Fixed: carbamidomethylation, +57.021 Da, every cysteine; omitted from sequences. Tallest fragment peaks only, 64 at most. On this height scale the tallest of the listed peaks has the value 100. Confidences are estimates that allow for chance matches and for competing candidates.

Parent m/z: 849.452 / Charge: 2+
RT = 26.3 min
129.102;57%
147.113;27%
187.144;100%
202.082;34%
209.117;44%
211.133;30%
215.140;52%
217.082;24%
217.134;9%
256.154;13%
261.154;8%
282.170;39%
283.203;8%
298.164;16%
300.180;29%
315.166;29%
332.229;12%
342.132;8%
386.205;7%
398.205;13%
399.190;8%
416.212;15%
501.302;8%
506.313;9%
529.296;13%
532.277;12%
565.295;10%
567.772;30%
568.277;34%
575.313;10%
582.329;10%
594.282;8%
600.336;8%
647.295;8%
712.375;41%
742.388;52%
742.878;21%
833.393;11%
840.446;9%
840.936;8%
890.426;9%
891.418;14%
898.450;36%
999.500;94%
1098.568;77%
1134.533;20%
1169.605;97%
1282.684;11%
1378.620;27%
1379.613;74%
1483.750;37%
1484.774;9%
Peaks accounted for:
m/z 187.144: a2+
m/z 1169.605: y10+
m/z 999.500: y8+
m/z 1098.568: y9+
m/z 129.102: y1-H2O+
m/z 215.140: b2+
m/z 742.388: y13++
m/z 712.375: y6+
m/z 1483.750: y13+
m/z 898.450: y7+
m/z 202.082: int SN
m/z 315.166: int LSN
m/z 147.113: y1+
m/z 416.212: b4+
m/z 398.205: b4-H2O+
m/z 529.296: b5+
m/z 332.229: y3+
m/z 1282.684: y11+
m/z 582.329: b6-H2O+
m/z 575.313: y5+
m/z 840.446: p-H2O++
m/z 501.302: a5+
m/z 840.936: p-NH3++
m/z 600.336: b6+
m/z 399.190: b4-NH3+
m/z 386.205: int SNLA
Suggested sequence: TLSNLAVTWHNEGKK
Reliability: confident, 99%
Modified residues: none
Formula: C75H120N22O23
Calculated monoisotopic mass: 1696.8897 Da
Backbone bonds with an ion: 10 of 14
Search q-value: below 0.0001
Source protein: Tetratricopeptide repeat protein (MXAN_4870, Q1D2U5)
Location: 462-476
Protein's organism: Myxococcus xanthus
Neutral mass: 1696.889 Da
Order not shown by the fragments: T1-L2, S3-N4, N11-E12, G13-K14

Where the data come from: The sample was sourced from Myxococcus xanthus DK 1622. Conditions of this sample: strain: DK1622 derivative. Enzymatic digestion was performed using trypsin. Spectra from Q Exactive.